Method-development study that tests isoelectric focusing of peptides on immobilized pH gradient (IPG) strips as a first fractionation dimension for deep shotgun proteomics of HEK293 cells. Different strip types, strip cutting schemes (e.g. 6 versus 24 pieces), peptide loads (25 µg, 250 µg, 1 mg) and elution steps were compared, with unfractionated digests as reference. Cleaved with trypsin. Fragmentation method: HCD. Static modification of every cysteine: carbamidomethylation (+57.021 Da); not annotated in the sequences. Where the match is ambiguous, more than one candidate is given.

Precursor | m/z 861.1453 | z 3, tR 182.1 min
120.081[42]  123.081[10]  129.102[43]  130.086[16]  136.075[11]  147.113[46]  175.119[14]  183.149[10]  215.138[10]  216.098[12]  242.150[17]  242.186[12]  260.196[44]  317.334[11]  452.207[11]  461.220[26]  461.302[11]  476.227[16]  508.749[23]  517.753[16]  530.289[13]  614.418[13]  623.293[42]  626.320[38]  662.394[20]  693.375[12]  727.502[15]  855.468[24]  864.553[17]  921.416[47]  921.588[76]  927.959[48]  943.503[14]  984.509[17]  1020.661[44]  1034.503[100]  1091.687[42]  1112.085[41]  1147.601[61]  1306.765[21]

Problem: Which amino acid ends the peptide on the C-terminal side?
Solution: Lysine (K)

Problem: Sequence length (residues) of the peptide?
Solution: 23 residues in total.

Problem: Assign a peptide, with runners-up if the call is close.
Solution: (carb)-RFEFPNSLIQSQAVGHLIAAVLK, 99%

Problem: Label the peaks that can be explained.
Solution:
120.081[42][immonium F]  123.081[10][?]  129.102[43][y1-H2O]  130.086[16][y1-NH3]  136.075[11][?]  147.113[46][y1]  175.119[14][?]  183.149[10][?]  215.138[10][?]  216.098[12][internal-QS]  242.150[17][internal-IQ]  242.186[12][y2-H2O]  260.196[44][y2]  317.334[11][?]  452.207[11][b7-H2O++]  461.220[26][b7++]  461.302[11][y9++]  476.227[16][b3]  508.749[23][b8-H2O++]  517.753[16][b8++]  530.289[13][?]  614.418[13][y6]  623.293[42][b4]  626.320[38][?]  662.394[20][?]  693.375[12][?]  727.502[15][y7]  855.468[24][p-NH3+++]  864.553[17][y8]  921.416[47][b7]  921.588[76][y9]  927.959[48][b16++]  943.503[14][?]  984.509[17][b17++]  1020.661[44][y10]  1034.503[100][b8]  1091.687[42][y11]  1112.085[41][b20++]  1147.601[61][b9]  1306.765[21][y13]

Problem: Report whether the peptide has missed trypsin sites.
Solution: Uncut after R1; total 1.

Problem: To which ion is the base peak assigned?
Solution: The ion at m/z 1034.503 is b8, corresponding to the first 8 residues (RFEFPNSL), charge 1+.